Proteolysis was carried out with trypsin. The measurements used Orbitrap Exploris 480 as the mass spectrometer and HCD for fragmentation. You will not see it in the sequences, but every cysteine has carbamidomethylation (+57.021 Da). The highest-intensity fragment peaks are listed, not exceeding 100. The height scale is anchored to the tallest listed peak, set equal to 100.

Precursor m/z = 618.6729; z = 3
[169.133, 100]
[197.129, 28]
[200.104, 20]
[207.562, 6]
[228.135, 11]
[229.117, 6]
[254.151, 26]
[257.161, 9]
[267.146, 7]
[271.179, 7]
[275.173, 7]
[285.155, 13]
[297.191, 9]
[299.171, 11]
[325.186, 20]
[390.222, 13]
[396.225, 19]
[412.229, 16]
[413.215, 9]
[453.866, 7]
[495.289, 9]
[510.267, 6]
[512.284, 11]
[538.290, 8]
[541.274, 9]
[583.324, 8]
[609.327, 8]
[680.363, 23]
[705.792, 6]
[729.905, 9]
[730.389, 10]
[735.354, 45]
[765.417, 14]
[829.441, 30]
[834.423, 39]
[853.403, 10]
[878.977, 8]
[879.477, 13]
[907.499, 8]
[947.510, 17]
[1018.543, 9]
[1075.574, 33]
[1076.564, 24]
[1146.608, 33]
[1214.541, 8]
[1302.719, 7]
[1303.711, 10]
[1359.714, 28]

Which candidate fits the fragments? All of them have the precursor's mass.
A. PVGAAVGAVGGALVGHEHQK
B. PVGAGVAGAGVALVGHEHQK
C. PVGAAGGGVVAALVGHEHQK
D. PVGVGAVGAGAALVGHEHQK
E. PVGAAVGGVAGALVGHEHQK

Pick E, PVGAAVGGVAGALVGHEHQK. Matched fragment ions of the b and y series: 21 for A, 16 for B, 17 for C, 15 for D and 23 for E.

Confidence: high
Peak identities:
ion	m/z
y2	275.173
y3	412.229
y4	541.274
y6	735.354
y7	834.423
y8	947.510
y9	1018.543
y10	1075.574
y10 2+	538.290
y11	1146.608
y14	1359.714
y14 2+	680.363
y15 2+	729.905
y16 2+	765.417
y18 2+	829.441
y19 2+	878.977
b2	197.129
b3	254.151
b4	325.186
b5	396.225
b6	495.289
b8	609.327
b12	907.499
y2-H2O	257.161
a2	169.133
a4	297.191
int(GAA)	200.104
int(VGA)	228.135
int(AVGG)	285.155
int(VGAA)	299.171
y19 2+ isotope	879.477